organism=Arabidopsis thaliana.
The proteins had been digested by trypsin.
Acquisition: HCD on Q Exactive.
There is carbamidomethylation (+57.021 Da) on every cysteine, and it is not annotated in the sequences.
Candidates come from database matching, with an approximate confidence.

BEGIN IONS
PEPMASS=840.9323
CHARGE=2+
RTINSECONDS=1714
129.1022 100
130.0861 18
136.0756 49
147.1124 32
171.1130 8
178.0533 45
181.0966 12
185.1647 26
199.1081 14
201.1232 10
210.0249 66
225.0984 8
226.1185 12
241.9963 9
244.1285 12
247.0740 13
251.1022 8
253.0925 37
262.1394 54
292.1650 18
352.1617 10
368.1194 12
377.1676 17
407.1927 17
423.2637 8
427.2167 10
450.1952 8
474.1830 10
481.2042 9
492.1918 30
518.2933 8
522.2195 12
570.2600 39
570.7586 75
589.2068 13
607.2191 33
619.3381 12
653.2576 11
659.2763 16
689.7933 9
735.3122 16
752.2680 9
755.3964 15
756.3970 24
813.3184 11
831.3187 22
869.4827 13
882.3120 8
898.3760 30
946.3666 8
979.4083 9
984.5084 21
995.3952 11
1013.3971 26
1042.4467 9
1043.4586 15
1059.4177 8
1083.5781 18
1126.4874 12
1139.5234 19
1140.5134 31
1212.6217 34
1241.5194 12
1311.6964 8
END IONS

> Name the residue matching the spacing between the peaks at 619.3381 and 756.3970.
Here the gap is 137.0589, a match for histidine (H) with its residue mass of 137.0589.

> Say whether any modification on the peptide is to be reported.
No, none.

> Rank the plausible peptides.
GNPTVEVDIHTSNGIK (confidence 99%)

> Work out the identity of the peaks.
129.10 → y1-H2O
130.09 → y1-NH3
147.11 → y1
352.16 → b4-H2O
518.29 → y5
619.34 → y6
755.40 → y14++
756.40 → y7
869.48 → y8
984.51 → y9
1083.58 → y10
1212.62 → y11
1311.70 → y12

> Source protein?
Bifunctional enolase 2/transcriptional activator (ENO2, P25696), residues 17 to 32; number of other genes with the same peptide: 1.